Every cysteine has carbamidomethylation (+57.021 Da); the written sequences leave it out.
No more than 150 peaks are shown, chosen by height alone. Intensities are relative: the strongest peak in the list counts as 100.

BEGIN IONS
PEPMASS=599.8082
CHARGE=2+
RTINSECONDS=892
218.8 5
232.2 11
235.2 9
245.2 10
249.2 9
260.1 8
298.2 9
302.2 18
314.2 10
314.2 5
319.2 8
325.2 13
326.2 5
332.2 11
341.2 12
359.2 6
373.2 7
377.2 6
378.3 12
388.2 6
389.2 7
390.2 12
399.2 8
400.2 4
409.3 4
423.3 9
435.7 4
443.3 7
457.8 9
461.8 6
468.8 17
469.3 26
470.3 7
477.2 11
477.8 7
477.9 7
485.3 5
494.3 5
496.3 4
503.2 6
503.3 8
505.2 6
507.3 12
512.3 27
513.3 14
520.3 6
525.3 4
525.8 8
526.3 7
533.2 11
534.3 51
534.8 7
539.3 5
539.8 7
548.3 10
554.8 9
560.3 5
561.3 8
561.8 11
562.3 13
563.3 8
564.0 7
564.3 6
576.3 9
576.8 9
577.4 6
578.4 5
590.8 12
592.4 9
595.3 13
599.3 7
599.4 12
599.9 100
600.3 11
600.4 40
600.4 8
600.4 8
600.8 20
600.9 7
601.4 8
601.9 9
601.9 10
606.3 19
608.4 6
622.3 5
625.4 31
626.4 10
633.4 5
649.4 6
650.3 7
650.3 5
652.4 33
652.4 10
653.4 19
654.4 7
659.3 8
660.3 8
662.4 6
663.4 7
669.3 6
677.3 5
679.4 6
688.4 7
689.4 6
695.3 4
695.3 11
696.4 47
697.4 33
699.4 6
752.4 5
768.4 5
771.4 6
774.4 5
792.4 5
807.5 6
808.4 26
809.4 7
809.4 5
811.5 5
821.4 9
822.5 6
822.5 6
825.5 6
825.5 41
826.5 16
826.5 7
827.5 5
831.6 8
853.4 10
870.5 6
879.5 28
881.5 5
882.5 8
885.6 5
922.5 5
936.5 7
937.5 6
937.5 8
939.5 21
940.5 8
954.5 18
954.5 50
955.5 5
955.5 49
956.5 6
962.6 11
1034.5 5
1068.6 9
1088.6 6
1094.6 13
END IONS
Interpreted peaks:
| m/z | ion |
|---|---|
| 260.1 | y2 |
| 512.3 | y4 |
| 625.4 | y5 |
| 696.4 | y6 |
| 825.5 | y7 |
| 954.5 | y8 |
| 534.3 | y9++ |
| 245.2 | b2 |
| 503.3 | b4 |
| 939.5 | b8 |
| 494.3 | y4-H2O |
| 485.3 | b4-H2O |
| 669.3 | b6-H2O |
| 1034.5 | b9-H2O |
| 590.8 | prec-H2O++ |
| 626.4 | y5 isotope |
| 826.5 | y7 isotope |
| 940.5 | b8 isotope |
| 955.5 | y8 isotope |
Sequence: MLEEAIDHLK
Conf.: secure, 99%
Chemical formula: C52H87N13O17S
Error: -3.8 ppm
Intensity explained: 22%
From protein: Protein MLP2 (MLP2, P40457)
Location: 672-681
Taxon: Saccharomyces cerevisiae
Observed mass: 1197.602 Da

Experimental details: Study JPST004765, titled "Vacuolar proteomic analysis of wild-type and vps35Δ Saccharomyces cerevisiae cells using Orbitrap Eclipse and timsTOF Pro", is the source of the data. Source species: Saccharomyces cerevisiae. Sample conditions: strain: BY4741; material: isolated vacuoles; genotype: vps35 deletion; time: stationary phase. Digestion of the proteins employed trypsin. Low-resolution MS/MS; allow 0.5 m/z on fragment masses.